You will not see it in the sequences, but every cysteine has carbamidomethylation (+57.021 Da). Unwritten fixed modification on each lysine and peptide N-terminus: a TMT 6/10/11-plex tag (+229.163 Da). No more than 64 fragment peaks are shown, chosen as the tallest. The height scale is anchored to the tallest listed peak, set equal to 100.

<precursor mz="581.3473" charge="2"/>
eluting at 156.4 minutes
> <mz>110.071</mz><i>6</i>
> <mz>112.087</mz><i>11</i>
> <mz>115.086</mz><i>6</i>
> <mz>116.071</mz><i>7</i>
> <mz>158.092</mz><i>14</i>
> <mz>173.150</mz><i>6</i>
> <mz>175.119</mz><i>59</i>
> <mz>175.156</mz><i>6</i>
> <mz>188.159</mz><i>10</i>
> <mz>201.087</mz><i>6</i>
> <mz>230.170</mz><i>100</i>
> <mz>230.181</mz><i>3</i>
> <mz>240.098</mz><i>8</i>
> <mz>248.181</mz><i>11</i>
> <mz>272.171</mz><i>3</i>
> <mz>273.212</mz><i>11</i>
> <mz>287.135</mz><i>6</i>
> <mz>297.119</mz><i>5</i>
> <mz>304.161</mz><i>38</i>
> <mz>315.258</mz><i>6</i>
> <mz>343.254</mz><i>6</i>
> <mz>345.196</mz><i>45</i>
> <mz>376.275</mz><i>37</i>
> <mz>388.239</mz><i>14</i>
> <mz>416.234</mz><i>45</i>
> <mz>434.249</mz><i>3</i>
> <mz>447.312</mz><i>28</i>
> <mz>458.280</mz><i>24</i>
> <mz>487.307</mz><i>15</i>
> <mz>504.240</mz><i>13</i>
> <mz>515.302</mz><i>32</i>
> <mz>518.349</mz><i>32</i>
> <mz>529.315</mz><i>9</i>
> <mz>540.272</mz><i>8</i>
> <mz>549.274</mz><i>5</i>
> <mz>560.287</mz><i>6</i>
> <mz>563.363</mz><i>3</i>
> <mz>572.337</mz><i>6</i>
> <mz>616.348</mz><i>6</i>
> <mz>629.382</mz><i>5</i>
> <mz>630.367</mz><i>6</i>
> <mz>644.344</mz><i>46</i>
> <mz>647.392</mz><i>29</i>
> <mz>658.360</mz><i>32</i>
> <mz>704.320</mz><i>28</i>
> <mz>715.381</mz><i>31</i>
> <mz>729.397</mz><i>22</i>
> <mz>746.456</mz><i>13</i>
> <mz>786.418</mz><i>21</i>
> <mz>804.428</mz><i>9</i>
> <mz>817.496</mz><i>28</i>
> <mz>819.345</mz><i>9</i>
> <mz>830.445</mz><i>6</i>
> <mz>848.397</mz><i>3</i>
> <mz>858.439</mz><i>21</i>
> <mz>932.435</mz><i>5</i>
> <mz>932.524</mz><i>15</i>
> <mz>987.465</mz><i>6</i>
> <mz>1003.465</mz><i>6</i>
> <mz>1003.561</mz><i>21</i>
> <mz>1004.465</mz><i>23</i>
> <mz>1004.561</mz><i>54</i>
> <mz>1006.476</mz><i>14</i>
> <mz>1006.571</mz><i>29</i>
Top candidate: DAVEAAK
Confidence in the match: 99%
Modified residues: only the fixed ones
Theoretical neutral mass: 1160.6807 Da
Bond coverage: 6 of 6
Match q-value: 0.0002
Neutral mass: 1160.680 Da
Residues the ladder does not order: none
Interpreted peaks: [(230.170, "cleaved tag"), (345.196, "b1"), (376.275, "y1"), (388.239, "a2"), (416.234, "b2"), (447.312, "y2"), (487.307, "a3"), (515.302, "b3"), (518.349, "y3"), (572.337, "precursor-H2O^2"), (616.348, "a4"), (629.382, "y4-H2O"), (630.367, "y4-NH3"), (644.344, "b4"), (647.392, "y4"), (715.381, "b5"), (746.456, "y5"), (786.418, "b6"), (817.496, "y6")]

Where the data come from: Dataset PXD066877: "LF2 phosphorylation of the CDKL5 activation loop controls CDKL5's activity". Organism(s): Chlamydomonas reinhardtii. Conditions of this sample: method: TMT 6-plex, Q Exactive Plus. Proteins were cut into peptides with trypsin. Frag. method: HCD.